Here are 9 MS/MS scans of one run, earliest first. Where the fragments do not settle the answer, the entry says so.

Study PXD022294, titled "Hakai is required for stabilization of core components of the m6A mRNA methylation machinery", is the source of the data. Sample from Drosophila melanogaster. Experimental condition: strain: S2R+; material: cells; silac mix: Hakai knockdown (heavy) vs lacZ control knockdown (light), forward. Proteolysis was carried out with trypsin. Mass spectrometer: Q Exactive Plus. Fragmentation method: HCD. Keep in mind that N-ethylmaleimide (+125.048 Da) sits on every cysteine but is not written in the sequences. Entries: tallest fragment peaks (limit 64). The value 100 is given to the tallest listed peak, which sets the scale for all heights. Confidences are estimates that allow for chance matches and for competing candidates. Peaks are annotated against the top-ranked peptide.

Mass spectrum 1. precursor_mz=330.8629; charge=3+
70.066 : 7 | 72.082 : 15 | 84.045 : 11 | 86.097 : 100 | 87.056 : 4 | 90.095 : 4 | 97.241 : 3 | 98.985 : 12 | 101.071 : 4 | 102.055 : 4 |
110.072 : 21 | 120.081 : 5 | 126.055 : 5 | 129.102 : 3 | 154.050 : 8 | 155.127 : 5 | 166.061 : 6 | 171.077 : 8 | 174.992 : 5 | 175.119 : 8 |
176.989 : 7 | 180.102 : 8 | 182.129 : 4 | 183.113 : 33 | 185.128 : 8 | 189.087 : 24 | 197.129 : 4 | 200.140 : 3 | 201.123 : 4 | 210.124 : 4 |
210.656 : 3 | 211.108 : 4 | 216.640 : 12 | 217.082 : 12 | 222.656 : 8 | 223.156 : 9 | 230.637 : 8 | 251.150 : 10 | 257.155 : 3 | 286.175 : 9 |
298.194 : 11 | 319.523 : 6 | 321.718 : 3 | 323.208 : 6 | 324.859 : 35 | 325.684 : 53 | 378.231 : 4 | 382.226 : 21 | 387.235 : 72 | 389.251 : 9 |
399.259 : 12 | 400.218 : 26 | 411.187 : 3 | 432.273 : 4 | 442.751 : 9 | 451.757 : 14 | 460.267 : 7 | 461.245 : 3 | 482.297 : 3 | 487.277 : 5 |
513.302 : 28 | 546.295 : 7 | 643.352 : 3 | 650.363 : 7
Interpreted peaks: y1 +R[+10.0083] (185.128) | y2 +T (286.175) | y3 +N (400.218) | y4 +I (513.302) | y4^2+ (257.155) | y5 +H (650.363) | y5^2+ (325.684) | y6^2+ +I (382.226) | b2-H2O (210.124) | b2-NH3 (211.108) | b3-H2O (323.208) | b4-H2O (460.267) | b4-H2O^2+ (230.637) | a1 (101.071) | a2 (200.140) | parent-H2O^3+ (324.859) | internal IH-CO (223.156) | internal IH (251.150) | imm(V) (72.082) | imm(Q-NH3) (84.045) | imm(L/I) (86.097) | imm(N) (87.056) | imm(H) (110.072)
Sequence: QVIHINTR[+10.0083] [99%]

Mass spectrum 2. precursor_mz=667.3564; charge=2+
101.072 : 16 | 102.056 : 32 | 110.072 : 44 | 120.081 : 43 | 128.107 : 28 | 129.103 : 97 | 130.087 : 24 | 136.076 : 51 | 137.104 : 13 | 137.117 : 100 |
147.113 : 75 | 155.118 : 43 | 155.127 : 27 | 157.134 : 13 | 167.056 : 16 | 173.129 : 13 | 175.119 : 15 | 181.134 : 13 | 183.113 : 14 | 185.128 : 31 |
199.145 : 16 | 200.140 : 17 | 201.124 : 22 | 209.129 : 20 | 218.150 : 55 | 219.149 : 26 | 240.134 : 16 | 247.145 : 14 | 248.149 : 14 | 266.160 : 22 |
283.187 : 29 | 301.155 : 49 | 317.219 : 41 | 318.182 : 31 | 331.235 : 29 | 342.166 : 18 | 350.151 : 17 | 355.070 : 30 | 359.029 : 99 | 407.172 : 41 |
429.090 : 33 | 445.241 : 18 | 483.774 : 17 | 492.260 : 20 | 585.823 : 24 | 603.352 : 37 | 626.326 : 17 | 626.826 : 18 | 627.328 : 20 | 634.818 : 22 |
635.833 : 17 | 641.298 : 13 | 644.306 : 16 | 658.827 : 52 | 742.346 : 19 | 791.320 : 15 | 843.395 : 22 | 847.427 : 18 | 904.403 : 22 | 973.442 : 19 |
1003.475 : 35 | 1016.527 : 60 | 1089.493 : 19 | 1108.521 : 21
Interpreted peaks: y1 +K (147.113) | y2 +A (218.150) | y3 +I (331.235) | y9 (1016.527) | b2 +[+26.0157]-YK (318.182) | b6 (791.320) | b7 +I (904.403) | b8 +V (1003.475) | y1-H2O (129.103) | y1-NH3 (130.087) | y2-H2O (200.140) | y2-NH3 (201.124) | b2-NH3 (301.155) | imm(E) (102.056) | imm(Y) (136.076)
Sequence: [+26.0157]-YKDNEDIVIAK [75%]

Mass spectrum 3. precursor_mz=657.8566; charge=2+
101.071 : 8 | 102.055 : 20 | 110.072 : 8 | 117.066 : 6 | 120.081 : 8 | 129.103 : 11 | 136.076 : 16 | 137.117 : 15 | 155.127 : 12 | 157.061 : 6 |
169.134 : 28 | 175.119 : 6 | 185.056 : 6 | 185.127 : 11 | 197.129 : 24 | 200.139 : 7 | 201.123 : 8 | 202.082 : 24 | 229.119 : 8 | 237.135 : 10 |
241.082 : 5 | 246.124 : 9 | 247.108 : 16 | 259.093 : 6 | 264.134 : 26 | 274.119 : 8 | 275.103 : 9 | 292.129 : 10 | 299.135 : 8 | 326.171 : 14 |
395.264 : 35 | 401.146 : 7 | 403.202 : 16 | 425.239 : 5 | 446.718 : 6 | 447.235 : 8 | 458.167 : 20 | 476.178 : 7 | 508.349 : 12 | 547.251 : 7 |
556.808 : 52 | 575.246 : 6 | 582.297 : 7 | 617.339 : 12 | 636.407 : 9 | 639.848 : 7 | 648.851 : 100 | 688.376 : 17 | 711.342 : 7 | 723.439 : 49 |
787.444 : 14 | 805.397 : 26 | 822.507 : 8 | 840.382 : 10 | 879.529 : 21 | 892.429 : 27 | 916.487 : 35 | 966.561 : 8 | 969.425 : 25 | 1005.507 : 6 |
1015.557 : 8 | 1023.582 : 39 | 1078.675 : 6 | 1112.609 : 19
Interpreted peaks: y1 +R[+10.0083] (185.127) | y3 +PL (395.264) | y4 +L (508.349) | y5 +Q (636.407) | y6 +S (723.439) | y7 +V (822.507) | y8 +G (879.529) | y9 +S (966.561) | y10 +G (1023.582) | b2 +QY (292.129) | b2-H2O (274.119) | b2-NH3 (275.103) | b5-NH3 (476.178) | b6-NH3 (575.246) | a1 (101.071) | a2 (264.134) | parent-H2O^2+ (648.851) | internal GSG (202.082) | imm(Y) (136.076)
Sequence: QYGSGVSQLPLR[+10.0083] [99%]

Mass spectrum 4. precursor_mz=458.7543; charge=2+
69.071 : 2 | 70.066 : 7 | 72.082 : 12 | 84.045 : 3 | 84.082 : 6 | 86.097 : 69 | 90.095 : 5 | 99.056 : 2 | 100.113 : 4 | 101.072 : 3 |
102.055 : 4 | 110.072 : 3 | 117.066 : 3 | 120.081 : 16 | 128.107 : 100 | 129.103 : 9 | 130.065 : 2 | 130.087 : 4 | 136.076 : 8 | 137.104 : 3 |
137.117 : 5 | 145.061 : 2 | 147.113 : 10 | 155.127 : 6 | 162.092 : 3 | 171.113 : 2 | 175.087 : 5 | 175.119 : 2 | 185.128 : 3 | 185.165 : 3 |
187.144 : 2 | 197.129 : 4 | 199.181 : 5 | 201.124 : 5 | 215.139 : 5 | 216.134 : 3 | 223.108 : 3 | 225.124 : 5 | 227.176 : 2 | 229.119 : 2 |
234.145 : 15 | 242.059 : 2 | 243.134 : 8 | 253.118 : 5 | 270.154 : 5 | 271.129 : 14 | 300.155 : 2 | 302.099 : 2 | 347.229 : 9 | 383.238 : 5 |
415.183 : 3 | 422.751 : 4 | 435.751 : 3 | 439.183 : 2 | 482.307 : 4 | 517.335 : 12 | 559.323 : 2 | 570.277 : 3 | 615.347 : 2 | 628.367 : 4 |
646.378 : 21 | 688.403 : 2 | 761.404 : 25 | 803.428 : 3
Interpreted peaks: y1 +K (147.113) | y2 +S (234.145) | y3 +L (347.229) | y5 +GL (517.335) | y6 +E (646.378) | y7 +D (761.404) | b2 +[+42.0106]-ID (271.129) | b5 +EGL (570.277) | y1-H2O (129.103) | y1-NH3 (130.087) | y2-H2O (216.134) | y6-H2O (628.367) | b2-H2O (253.118) | b4-H2O (439.183) | a1 (128.107) | a2 (243.134) | internal GL (171.113) | internal LL-CO (199.181) | internal LS (201.124) | internal LL (227.176) | internal EGL (300.155) | internal DEG (302.099) | internal DEGL (415.183) | imm(E-H2O) (84.045) | imm(K-NH3) (84.082) | imm(L/I) (86.097) | imm(E) (102.055)
Sequence: [+42.0106]-IDEGLLSK [80%]

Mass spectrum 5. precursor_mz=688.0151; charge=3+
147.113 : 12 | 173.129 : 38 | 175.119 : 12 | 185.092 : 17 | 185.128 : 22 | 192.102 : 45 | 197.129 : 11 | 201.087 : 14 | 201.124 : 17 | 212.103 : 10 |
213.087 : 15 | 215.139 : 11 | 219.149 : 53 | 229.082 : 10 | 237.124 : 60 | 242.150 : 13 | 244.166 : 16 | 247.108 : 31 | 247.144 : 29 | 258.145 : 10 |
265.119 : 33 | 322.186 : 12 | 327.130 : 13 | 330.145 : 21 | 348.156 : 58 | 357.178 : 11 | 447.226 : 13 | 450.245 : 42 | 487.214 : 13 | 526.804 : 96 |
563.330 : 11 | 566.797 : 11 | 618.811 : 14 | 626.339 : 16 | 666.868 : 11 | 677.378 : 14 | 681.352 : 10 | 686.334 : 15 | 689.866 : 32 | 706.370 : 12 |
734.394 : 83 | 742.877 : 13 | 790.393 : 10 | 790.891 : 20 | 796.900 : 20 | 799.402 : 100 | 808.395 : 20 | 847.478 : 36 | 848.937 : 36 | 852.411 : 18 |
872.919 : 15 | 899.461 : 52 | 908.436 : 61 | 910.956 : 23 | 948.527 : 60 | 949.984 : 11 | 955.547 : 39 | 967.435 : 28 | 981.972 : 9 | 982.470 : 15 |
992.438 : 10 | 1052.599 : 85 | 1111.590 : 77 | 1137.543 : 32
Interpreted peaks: y1 +R[+10.0083] (185.128) | y2 +H (322.186) | y4 +GA (450.245) | y5 +I (563.330) | y6 +N (677.378) | y7 +G (734.394) | y8 +L (847.478) | y9 +T (948.527) | y10 +Y (1111.590) | y13^2+ +SNV (706.370) | y15^2+ +GE (799.402) | y16^2+ +V (848.937) | y17^2+ +T (899.461) | y18^2+ +T (949.984) | b2 +YT (265.119) | y15-H2O^2+ (790.393) | y15-NH3^2+ (790.891) | b2-H2O (247.108) | b3-H2O (348.156) | b4-H2O (447.226) | a2 (237.124) | internal TV-CO (173.129) | internal TL-H2O (197.129) | internal TV (201.124) | internal TL (215.139) | internal IGA (242.150) | internal TVG (258.145)
Sequence: YTTVGESNVYTLGNIGAHR[+10.0083] [99%]

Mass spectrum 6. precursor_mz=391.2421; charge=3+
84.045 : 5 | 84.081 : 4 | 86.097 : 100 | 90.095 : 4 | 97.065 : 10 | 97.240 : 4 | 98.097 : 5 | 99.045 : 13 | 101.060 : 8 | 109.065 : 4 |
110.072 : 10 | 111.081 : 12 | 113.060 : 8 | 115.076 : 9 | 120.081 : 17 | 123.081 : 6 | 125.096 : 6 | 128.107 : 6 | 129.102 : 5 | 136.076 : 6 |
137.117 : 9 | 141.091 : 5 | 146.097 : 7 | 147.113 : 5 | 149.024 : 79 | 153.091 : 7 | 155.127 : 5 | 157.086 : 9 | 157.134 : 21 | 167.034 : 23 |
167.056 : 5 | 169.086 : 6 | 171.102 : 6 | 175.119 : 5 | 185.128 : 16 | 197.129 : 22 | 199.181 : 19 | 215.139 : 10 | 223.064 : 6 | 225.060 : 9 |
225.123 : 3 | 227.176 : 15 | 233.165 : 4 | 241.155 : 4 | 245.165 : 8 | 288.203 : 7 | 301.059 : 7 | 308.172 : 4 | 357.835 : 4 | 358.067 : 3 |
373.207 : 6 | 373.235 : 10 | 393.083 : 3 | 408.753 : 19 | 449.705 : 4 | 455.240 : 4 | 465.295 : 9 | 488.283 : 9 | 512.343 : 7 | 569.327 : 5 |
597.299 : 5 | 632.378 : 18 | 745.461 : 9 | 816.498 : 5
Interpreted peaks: y1 +K[+8.0142] (155.127) | y4 +CLK[+8.0142] (632.378) | y5 +I (745.461) | y5^2+ (373.235) | y6 +A (816.498) | y6^2+ (408.753) | y7^2+ +L (465.295) | y1-H2O (137.117) | b2-H2O (225.123) | a2 (215.139) | imm(E-H2O) (84.045) | imm(L/I) (86.097)
Sequence: ELLAICLK[+8.0142]K[+8.0142] [65%]

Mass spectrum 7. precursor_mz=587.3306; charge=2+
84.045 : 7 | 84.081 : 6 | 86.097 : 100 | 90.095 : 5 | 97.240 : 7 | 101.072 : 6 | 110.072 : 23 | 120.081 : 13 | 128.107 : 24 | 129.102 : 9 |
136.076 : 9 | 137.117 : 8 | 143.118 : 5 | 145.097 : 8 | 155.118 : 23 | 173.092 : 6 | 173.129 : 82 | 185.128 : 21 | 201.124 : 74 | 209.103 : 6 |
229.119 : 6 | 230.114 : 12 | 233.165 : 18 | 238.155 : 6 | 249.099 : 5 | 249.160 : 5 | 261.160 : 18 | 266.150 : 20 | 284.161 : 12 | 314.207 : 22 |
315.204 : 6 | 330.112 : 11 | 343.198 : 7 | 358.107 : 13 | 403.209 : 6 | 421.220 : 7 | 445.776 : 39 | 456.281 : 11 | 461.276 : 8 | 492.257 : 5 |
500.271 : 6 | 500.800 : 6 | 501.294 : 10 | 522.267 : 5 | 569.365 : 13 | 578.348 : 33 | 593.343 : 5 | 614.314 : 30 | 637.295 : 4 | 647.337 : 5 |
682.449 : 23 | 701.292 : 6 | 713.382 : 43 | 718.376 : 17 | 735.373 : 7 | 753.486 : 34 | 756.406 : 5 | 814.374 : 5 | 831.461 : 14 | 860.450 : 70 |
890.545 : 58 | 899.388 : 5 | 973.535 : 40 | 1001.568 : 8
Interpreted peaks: y1 +R[+10.0083] (185.128) | y3 +YL (461.276) | y5 +AD (647.337) | y6 +A (718.376) | y7 +I (831.461) | y9 +GL (1001.568) | b2 +TA (173.092) | b3 +G (230.114) | b4 +L (343.198) | b5 +I (456.281) | b8 +AAD (713.382) | a2 (145.097) | a4 (315.204) | imm(L/I) (86.097) | imm(Y) (136.076)
Sequence: TAGLIAADYLR[+10.0083] [99%]

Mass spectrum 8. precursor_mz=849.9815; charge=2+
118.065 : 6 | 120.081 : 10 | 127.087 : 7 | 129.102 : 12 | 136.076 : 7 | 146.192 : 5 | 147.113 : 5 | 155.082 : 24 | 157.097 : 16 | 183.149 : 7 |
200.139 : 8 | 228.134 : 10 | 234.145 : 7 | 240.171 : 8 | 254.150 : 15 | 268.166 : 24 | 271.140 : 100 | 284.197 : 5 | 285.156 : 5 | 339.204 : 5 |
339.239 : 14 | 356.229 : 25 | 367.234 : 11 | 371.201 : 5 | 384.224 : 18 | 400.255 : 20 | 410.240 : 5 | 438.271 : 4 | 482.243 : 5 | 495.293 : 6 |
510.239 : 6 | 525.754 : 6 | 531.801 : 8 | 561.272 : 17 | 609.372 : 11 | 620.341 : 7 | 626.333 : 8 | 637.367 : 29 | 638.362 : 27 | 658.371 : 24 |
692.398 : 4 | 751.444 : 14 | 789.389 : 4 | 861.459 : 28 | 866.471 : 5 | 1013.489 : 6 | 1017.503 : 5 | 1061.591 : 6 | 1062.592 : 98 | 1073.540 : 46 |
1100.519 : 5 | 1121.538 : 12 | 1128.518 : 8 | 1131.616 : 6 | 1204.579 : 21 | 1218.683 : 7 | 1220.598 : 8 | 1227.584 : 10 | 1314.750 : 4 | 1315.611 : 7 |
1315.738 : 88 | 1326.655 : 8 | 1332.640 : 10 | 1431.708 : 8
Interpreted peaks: y3 +SEK[+8.0142] (371.201) | y6 +PAV (638.362) | y7 +L (751.444) | y8 +D (866.471) | y10 +PV (1062.592) | y10^2+ (531.801) | y12 +GV (1218.683) | y13 +P (1315.738) | y13^2+ (658.371) | b2 +GV (157.097) | b3 +N (271.140) | b4 +L (384.224) | b7 +PGV (637.367) | b11 (1061.591) | b7-NH3 (620.341) | a2 (129.102) | a4 (356.229) | a7 (609.372) | internal PG-CO (127.087) | internal PG (155.082) | internal NL-CO (200.139) | internal NL (228.134) | internal PGV (254.150) | internal LPG (268.166) | internal LPGV (367.234)
Sequence: GVNLPGVPVDLPAVSEK[+8.0142] [99%]

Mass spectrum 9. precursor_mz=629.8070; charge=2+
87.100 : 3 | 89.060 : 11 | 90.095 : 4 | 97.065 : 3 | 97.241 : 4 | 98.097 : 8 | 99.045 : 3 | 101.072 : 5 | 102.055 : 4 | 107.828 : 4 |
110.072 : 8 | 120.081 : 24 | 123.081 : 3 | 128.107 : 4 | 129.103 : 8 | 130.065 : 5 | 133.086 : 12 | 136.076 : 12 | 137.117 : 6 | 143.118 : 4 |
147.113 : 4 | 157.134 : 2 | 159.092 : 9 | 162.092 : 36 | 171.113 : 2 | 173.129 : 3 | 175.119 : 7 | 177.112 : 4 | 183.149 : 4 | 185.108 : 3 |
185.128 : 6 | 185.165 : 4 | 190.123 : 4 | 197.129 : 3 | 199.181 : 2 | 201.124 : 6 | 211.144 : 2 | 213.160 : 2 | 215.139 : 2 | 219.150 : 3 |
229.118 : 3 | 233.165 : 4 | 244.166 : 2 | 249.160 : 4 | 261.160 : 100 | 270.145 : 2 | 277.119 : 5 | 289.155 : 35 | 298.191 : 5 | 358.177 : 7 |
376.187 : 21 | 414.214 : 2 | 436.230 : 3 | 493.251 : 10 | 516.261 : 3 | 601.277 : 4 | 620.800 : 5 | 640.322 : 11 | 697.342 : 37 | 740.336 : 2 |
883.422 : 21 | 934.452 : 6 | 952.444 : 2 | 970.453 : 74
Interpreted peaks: y1 +R (175.119) | y4 +GFG (436.230) | y5 +G (493.251) | y6 +F (640.322) | y7 +G (697.342) | y8 +W (883.422) | y9 +S (970.453) | b2 +[+26.0157]-VY (289.155) | b3 +S (376.187) | y9-H2O (952.444) | b3-H2O (358.177) | b5-H2O (601.277) | a1 (98.097) | a2 (261.160) | parent-H2O^2+ (620.800) | imm(F) (120.081) | imm(Y) (136.076) | imm(W) (159.092)
Sequence: [+26.0157]-VYSWGFGGFGR [55%]